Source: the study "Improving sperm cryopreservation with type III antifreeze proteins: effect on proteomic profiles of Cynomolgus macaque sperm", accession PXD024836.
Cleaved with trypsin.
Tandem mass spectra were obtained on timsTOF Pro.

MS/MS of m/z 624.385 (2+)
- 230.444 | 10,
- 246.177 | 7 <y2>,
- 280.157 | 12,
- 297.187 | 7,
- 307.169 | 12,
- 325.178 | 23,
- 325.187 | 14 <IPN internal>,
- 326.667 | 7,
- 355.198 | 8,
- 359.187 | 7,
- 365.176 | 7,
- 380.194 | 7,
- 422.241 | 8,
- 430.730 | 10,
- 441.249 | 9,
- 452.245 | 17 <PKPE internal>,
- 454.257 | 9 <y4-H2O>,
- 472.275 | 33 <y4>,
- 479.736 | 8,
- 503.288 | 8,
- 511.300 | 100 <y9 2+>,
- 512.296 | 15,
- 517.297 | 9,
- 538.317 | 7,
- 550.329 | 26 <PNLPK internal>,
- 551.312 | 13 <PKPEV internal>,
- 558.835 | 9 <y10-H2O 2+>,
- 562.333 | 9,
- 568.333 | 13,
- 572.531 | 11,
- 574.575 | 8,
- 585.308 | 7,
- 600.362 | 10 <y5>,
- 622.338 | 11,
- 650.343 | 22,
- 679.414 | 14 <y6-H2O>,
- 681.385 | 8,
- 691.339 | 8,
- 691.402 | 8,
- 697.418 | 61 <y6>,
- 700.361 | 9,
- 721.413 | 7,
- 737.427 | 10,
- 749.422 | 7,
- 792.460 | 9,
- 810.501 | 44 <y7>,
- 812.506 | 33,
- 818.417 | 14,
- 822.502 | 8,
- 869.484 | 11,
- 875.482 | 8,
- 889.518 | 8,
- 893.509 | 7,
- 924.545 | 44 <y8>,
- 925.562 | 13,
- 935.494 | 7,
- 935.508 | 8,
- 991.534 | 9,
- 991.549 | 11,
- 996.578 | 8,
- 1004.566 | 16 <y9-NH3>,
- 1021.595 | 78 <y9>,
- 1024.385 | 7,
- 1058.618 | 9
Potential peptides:
1. IIPNLPKPEVK | 99%
Modified residues: none; Formula: C59H102N14O15; Explained intensity: 51%; Order taken from the database: P8-E9, V10-K11